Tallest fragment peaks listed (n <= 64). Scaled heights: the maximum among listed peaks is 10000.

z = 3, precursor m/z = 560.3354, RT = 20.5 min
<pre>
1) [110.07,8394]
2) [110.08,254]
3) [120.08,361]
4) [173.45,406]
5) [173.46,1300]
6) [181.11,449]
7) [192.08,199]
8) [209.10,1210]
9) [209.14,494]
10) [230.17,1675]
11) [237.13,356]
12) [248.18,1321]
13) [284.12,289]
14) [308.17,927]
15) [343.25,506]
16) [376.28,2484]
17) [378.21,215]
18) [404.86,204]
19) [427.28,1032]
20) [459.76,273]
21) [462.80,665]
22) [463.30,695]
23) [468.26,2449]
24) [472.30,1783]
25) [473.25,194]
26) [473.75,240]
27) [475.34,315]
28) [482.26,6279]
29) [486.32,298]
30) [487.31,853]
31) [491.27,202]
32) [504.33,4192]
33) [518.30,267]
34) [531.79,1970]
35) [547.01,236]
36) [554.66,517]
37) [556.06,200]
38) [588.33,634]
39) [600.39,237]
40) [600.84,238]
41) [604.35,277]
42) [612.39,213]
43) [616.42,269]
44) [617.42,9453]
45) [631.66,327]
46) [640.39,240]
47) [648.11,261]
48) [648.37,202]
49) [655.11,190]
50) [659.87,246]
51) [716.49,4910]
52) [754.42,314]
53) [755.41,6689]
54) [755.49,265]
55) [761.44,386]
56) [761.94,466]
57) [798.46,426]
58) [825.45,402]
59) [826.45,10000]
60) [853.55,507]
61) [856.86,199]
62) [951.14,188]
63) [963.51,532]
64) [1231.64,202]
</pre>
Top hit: [TMT6plex]-IEPADAHVLQK[TMT6plex]
Est. probability: 99%
Modifications: a TMT 6/10/11-plex tag on the N-terminus and a TMT 6/10/11-plex tag on K11
Chemical formula: C70[13C]8H129N17[15N]2O21
Matched intensity: 84%
Bonds covered: 9 of 10
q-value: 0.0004
Protein: N-alpha-acetyltransferase 50 (NAA50, Q9GZZ1)
Species: Homo sapiens
Fragment annotation:
  110.07 immonium H
  181.11 int AH-CO
  209.10 int AH
  209.14 int HV-CO
  230.17 cleaved tag
  237.13 int HV
  284.12 int PAD
  308.17 int AHV
  343.25 b1
  376.28 y1
  427.28 y5^2
  462.80 y6^2
  463.30 y6^2 isotope
  472.30 b2
  473.25 b7-H2O^2
  482.26 b7^2
  486.32 y2-H2O
  487.31 y2-NH3
  504.33 y2
  531.79 b8^2
  554.66 parent-NH3^3
  600.39 y3-NH3
  604.35 y9^2
  612.39 a4
  617.42 y3
  640.39 b4
  659.87 y10-H2O^2
  716.49 y4
  755.41 b5
  798.46 a6
  826.45 b6
  853.55 y5
  963.51 b7

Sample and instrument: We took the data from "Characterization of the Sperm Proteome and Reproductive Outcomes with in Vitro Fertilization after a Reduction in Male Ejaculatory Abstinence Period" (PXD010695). The sample material stems from Homo sapiens. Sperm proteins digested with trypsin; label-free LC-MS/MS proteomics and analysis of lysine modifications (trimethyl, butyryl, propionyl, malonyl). Conditions of this sample: material: sperm from semen; clinical group: normal. Digest: trypsin. Precursors were fragmented using HCD; instrument: Orbitrap Fusion.